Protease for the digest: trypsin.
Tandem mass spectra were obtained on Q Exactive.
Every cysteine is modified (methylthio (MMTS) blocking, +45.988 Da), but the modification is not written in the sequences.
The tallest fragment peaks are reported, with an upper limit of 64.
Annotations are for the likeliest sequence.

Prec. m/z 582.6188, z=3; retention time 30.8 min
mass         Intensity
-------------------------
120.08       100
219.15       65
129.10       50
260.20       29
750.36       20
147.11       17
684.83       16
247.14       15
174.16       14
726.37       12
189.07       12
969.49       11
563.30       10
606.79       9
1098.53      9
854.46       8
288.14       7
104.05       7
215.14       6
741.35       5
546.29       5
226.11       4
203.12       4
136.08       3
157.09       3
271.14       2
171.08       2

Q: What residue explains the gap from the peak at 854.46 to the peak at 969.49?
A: The observed gap, 115.03, agrees with the residue mass of aspartate (D), 115.03.

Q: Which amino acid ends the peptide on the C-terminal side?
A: K, that is, lysine.

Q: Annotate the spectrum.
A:
- 147.11: y1
- 260.20: y2
- 563.30: y5
- 726.37: y6
- 854.46: y7
- 969.49: y8
- 1098.53: y9
- 606.79: y10²⁺
- 684.83: y12²⁺
- 750.36: y13²⁺
- 247.14: b2
- 129.10: y1-H2O
- 741.35: y13-H2O²⁺
- 219.15: a2
- 104.05: imm M
- 120.08: imm F
- 136.08: imm Y

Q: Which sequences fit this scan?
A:
* FVMGVNEDKYTSDLK [secure]

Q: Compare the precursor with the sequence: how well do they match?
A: The calculated value is m/z 582.6187, and the resulting error is +0.2 ppm.

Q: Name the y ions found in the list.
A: y1, y2, y5, y6, y7, y8, y9, y10, y12 and y13.

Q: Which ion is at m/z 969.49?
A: What appears at m/z 969.49 is y8, namely the last 8 residues (DKYTSDLK), charge 1+.